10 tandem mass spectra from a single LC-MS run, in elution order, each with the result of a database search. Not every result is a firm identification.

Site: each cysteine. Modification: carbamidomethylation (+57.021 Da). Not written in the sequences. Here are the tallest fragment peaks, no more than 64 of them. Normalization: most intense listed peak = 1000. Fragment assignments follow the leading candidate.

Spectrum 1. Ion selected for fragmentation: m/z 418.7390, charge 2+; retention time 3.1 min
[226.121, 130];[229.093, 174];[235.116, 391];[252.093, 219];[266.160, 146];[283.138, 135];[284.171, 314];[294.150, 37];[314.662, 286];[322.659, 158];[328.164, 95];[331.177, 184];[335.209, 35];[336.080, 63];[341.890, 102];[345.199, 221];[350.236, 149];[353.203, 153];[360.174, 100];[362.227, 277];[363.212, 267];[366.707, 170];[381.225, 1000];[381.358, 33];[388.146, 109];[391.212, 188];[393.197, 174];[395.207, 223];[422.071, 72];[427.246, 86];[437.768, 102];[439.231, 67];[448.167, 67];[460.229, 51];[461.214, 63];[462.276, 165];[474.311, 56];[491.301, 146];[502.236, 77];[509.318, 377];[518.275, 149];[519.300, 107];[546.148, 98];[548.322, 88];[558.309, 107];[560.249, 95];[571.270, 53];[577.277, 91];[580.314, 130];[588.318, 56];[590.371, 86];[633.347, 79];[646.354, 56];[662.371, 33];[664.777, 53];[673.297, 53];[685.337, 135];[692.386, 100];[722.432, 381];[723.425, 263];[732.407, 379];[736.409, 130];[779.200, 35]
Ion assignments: 229.093 is b2; 266.160 is y2-H2O; 284.171 is y2; 328.164 is b3; 353.203 is y6-NH3++; 363.212 is y3-H2O; 381.225 is y3; 439.231 is b4-NH3; 509.318 is y4; 722.432 is y6
Ranked matches:
1. NNVKPHK (prob. 98%)

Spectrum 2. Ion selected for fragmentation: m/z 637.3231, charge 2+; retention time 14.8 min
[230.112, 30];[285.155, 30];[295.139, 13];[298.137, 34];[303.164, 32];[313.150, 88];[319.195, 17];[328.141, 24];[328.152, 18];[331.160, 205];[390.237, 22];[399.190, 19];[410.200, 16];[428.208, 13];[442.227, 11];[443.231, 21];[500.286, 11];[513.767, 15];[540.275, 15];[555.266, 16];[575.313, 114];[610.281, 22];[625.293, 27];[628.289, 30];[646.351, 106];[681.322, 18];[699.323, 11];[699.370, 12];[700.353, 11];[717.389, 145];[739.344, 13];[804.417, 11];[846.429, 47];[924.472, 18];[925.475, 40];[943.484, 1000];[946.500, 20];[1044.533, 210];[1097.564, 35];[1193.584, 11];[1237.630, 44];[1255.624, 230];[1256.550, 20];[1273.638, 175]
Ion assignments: 230.112 is b3; 298.137 is internal PEA; 303.164 is a4; 313.150 is b4-H2O; 319.195 is y3; 331.160 is b4; 390.237 is y4; 410.200 is b5-H2O; 428.208 is b5; 500.286 is y5-H2O; 513.767 is y11-H2O++; 575.313 is y6; 610.281 is b7-H2O; 628.289 is b7; 646.351 is y7; 681.322 is b8-H2O; 699.323 is b8; 699.370 is y8-H2O; 700.353 is y8-NH3; 717.389 is y8; 846.429 is y9; 925.475 is y10-H2O; 943.484 is y10; 1044.533 is y11; 1097.564 is y12-H2O; 1273.638 is precursor
Ranked matches:
1. TGATPEAAGQATAK (prob. 99%)

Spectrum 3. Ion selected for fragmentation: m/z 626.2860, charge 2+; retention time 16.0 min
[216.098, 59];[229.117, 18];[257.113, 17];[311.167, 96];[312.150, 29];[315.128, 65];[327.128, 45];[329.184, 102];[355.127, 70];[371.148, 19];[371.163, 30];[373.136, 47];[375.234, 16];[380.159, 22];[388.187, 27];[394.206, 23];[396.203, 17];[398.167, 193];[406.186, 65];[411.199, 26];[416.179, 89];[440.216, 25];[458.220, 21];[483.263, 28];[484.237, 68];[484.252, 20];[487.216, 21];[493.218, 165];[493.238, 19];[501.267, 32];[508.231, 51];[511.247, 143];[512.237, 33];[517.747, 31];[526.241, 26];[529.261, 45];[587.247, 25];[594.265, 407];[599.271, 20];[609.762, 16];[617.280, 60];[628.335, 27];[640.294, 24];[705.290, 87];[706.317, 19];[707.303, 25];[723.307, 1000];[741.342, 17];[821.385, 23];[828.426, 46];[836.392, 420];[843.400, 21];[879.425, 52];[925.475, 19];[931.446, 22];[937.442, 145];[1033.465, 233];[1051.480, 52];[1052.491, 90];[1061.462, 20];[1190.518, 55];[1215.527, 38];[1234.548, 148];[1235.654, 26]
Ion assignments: 216.098 is internal NT; 315.128 is b3; 329.184 is internal NTI; 398.167 is b4-H2O; 406.186 is y3; 416.179 is b4; 493.218 is y4; 501.267 is a5; 511.247 is b5-H2O; 512.237 is b5-NH3; 526.241 is y9++; 529.261 is b5; 594.265 is y5; 617.280 is precursor-H2O++; 640.294 is b6-H2O; 705.290 is y6-H2O; 723.307 is y6; 741.342 is b7-H2O; 836.392 is y7; 937.442 is y8; 1033.465 is y9-H2O; 1051.480 is y9
Ranked matches:
1. AENTIETSCAR (prob. 99%)

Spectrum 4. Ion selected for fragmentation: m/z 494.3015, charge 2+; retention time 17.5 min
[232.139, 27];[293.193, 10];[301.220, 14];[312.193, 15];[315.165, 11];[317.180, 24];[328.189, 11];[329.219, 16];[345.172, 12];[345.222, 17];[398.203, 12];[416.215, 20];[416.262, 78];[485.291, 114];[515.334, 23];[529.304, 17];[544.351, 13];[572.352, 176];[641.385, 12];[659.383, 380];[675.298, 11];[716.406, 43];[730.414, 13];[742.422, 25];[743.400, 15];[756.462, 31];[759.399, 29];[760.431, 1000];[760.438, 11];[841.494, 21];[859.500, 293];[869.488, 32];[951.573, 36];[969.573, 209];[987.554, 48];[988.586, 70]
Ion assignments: 232.139 is y2; 301.220 is a3; 312.193 is b3-NH3; 315.165 is internal SGVA; 329.219 is b3; 345.222 is y3; 416.262 is y4; 485.291 is precursor-H2O++; 515.334 is y5; 572.352 is y6; 659.383 is y7; 742.422 is y8-H2O; 743.400 is y8-NH3; 756.462 is b8; 760.431 is y8; 841.494 is y9-H2O; 859.500 is y9
Ranked matches:
1. KVTSGVAIGR (prob. 99%)

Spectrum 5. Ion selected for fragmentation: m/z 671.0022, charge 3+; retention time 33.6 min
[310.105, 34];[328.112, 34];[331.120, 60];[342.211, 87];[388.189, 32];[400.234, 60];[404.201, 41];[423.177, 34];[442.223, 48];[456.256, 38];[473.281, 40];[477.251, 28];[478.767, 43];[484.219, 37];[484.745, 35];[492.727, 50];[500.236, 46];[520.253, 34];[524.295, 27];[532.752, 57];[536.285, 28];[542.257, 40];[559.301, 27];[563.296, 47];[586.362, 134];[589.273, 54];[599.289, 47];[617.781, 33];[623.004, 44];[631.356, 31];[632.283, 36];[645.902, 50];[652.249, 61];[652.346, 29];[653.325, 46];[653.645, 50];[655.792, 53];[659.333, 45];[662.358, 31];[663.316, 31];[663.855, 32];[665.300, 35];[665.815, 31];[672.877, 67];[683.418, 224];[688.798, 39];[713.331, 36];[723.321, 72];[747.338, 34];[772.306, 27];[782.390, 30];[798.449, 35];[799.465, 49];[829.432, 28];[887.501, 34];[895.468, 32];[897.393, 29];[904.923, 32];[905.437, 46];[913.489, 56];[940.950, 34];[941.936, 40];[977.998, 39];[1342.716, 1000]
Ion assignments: 342.211 is y6++; 456.256 is y4-NH3; 473.281 is y4; 586.362 is y5; 655.792 is b11-H2O++; 683.418 is y6; 782.390 is b6; 798.449 is y7; 895.468 is y8-NH3
Ranked matches:
1. DWRPVQDTTNDPIIANR (prob. 90%)

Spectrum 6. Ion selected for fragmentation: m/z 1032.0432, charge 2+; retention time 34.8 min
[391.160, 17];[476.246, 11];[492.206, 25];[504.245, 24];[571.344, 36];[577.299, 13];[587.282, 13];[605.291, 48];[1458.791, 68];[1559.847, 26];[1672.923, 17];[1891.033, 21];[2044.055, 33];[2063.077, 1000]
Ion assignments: 391.160 is b4; 476.246 is a5; 504.245 is b5; 571.344 is y5; 577.299 is a6; 587.282 is b6-H2O; 605.291 is b6; 1458.791 is y13; 1559.847 is y14; 1672.923 is y15; 1891.033 is y17; 2063.077 is precursor
Ranked matches:
1. GDAFITPQTVNGYKPEVVK (prob. 90%)

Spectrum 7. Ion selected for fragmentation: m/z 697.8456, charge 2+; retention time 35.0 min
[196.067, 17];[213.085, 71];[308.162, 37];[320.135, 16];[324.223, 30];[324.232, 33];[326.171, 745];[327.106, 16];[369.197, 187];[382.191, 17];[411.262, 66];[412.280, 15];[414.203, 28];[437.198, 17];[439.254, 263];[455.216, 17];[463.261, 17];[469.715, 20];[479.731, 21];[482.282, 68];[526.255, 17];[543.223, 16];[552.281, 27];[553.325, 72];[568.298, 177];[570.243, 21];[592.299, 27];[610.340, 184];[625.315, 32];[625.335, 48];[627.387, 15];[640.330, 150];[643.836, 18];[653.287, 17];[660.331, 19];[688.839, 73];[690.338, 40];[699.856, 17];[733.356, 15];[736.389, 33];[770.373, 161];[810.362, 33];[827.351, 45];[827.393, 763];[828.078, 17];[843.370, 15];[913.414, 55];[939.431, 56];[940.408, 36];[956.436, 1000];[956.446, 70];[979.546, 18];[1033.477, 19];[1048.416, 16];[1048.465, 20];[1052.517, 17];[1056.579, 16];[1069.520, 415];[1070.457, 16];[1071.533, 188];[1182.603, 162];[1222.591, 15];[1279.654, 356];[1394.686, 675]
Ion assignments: 213.085 is b2; 308.162 is b3-H2O; 326.171 is b3; 640.330 is y11++; 688.839 is precursor-H2O++; 1069.520 is y9; 1182.603 is y10; 1279.654 is y11; 1394.686 is precursor
Ranked matches:
1. DPLVQAFFACAR (prob. 55%)

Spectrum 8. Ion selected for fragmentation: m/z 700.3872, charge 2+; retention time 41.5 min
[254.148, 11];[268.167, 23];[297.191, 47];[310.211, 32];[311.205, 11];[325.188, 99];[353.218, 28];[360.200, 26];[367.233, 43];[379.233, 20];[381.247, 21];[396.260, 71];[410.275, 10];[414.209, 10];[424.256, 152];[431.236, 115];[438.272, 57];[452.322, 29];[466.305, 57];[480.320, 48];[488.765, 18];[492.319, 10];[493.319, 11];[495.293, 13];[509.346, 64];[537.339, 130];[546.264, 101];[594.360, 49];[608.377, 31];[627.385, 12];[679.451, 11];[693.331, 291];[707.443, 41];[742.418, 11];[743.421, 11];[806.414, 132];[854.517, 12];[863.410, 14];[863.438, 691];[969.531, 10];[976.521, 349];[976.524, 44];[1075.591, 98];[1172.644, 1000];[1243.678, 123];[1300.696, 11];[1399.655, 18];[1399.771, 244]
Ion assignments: 268.167 is internal APV; 297.191 is a4; 310.211 is internal PVI; 325.188 is b4; 360.200 is y4; 367.233 is internal PVIG; 381.247 is internal APVI; 396.260 is a5; 414.209 is y5-NH3; 424.256 is b5; 431.236 is y5; 480.320 is internal PVIGL; 488.765 is y10++; 509.346 is a6; 537.339 is b6; 546.264 is y6; 594.360 is b7; 627.385 is internal PVIGLF; 679.451 is a8; 693.331 is y7; 707.443 is b8; 806.414 is y8; 854.517 is b9; 863.438 is y9; 969.531 is b10; 976.521 is y10; 1075.591 is y11; 1172.644 is y12; 1243.678 is y13; 1300.696 is y14; 1399.771 is precursor
Ranked matches:
1. VGAPVIGLFDAGGAR (prob. 99%)

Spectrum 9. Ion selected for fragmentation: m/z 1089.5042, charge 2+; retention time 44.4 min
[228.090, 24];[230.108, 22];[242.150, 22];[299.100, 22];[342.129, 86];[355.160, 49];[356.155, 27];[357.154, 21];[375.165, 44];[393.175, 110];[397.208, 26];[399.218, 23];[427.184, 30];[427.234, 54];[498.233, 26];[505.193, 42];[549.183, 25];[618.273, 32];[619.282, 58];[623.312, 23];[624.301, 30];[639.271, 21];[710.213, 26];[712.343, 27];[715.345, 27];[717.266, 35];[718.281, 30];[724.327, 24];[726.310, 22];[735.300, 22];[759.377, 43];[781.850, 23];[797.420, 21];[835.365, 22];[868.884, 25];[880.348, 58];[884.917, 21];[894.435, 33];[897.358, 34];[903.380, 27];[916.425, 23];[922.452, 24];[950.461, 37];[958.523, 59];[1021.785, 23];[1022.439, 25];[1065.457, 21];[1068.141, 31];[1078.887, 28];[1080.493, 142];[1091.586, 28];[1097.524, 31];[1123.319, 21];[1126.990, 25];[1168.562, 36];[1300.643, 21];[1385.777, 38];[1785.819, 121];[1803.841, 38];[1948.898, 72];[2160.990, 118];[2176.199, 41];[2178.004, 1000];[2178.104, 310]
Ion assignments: 342.129 is internal PED; 375.165 is b3-H2O; 393.175 is b3; 505.193 is internal YPED; 618.273 is internal PEDYL; 717.266 is b6-NH3; 884.917 is y15-NH3++; 897.358 is b7; 950.461 is y8; 1080.493 is precursor-H2O++; 1097.524 is y9; 1168.562 is y10; 1785.819 is y15; 1948.898 is y16; 2178.004 is precursor
Ranked matches:
1. QTYPEDYLAFETEMITAR (prob. 90%)

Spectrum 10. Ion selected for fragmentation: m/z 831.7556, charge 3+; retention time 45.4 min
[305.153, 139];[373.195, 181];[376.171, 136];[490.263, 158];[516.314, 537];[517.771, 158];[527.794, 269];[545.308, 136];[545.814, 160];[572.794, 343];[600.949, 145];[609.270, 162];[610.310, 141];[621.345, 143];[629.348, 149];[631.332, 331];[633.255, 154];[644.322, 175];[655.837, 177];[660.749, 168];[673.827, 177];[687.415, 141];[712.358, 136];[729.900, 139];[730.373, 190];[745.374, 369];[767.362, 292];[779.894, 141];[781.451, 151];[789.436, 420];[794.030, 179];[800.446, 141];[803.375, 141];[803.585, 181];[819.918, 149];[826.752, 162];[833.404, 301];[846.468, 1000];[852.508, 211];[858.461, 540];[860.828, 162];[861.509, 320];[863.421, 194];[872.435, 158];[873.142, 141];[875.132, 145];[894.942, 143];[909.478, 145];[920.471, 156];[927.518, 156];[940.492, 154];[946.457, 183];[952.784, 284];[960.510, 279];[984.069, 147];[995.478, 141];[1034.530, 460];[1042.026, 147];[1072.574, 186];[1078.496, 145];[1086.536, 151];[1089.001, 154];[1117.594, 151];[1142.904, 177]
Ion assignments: 373.195 is b7++; 516.314 is y4; 517.771 is y10++; 527.794 is b10-H2O++; 572.794 is y12-H2O++; 631.332 is y13++; 730.373 is b14++; 745.374 is b7; 789.436 is y7; 846.468 is y8; 858.461 is b8; 894.942 is b18-NH3++; 1034.530 is y10; 1072.574 is b10; 1086.536 is b22-H2O++
Ranked matches:
1. SDKETALITLCVGAGMGTATVIER (prob. 90%)

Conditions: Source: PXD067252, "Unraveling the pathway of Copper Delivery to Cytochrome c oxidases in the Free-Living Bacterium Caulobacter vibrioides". The sample was taken from Caulobacter vibrioides NA1000. Sample details: strain: NA1000; material: whole cells. For digestion, trypsin was used. Instrument: timsTOF Pro.